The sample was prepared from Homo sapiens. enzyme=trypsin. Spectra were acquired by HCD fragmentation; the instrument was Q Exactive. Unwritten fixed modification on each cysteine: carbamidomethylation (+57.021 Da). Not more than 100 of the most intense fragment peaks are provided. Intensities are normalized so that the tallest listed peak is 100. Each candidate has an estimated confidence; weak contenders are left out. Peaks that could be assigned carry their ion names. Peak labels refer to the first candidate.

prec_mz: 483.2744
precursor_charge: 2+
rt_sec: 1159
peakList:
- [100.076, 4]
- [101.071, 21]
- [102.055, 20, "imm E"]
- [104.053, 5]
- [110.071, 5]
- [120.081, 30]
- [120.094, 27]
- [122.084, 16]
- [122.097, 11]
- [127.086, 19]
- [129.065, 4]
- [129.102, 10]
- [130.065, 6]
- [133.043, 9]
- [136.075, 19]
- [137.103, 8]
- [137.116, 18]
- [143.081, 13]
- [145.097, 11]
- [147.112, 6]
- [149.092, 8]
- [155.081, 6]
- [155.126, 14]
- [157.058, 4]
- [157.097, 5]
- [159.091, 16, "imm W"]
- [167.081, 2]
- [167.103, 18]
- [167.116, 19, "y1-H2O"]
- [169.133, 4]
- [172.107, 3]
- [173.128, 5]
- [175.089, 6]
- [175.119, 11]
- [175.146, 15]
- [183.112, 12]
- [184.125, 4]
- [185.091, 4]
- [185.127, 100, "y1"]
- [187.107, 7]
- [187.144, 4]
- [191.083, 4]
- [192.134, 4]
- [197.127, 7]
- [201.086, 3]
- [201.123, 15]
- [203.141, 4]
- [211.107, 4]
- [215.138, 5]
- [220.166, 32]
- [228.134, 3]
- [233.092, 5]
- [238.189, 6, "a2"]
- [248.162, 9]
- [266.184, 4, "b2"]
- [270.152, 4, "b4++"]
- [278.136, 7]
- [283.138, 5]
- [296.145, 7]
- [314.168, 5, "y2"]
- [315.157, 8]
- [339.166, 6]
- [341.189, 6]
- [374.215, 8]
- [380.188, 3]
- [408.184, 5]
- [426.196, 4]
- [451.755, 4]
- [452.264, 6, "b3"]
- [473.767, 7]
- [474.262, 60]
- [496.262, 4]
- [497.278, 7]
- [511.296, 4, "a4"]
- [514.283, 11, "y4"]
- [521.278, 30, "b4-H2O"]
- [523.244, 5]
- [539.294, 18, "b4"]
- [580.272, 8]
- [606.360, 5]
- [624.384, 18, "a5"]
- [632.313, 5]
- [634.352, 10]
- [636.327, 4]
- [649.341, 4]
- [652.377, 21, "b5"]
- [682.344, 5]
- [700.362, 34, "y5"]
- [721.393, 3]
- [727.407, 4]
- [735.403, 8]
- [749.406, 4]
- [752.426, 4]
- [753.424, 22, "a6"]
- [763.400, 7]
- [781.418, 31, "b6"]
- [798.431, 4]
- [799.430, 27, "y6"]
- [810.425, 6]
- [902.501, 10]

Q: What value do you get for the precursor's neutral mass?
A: Applying (m/z − 1.00728) × 2 yields 964.534 Da.

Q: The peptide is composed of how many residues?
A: Number of residues: 7.

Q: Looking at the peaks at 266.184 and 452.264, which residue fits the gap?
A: The spacing of 186.080 matches tryptophan (W), whose residue mass is 186.079.

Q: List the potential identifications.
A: R[+10.0083]VWSLER[+10.0083]
Match probability: 0.99

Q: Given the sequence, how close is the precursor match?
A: Expected m/z 483.2751; deviation -1.5 ppm.

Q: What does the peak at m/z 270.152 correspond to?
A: Peak at m/z 270.152, assigned b4++: the first 4 residues (RVWS), charge 2+.

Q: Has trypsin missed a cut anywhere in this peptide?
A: None were missed.